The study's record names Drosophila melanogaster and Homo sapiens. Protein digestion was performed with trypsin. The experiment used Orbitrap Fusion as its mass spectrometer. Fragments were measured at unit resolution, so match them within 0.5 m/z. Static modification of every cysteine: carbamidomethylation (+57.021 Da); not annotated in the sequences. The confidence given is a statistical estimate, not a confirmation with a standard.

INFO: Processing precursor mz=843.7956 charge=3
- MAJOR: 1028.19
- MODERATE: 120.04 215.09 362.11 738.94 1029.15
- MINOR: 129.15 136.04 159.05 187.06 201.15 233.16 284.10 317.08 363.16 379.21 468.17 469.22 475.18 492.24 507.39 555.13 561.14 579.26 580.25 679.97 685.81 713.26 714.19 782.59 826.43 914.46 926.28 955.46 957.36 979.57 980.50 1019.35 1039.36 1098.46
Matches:
  DVFLPPLALSPPAIGSQIGTSPSHK (high)
Modified residues: none
Molecular formula: C116H185N29O34
Calculated monoisotopic mass: 2528.3639 Da
Error: +0.4 ppm
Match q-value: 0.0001
Source protein: Splicing factor 45 (CG17540, Q6NL39)
Position in protein: 215-239
Residues the ladder does not order: D1-V2, P5-L9, P11-I14, G15-Q17, G19-T20, P22-S23, H24-K25
Assigned peaks:
ion	m/z
y2	284.10
y4	468.17
y5	555.13
y7	713.26
y8	826.43
y11	1098.46
y15^2	738.94
y16^2	782.59
y21^2	1028.19
y21^3	685.81
b2	215.09
b3	362.11
b4	475.18
a2	187.06
y21-18^3 or y21-17^3	679.97
y21-18^2 or y21-17^2	1019.35
imm F	120.04
b3 iso1	363.16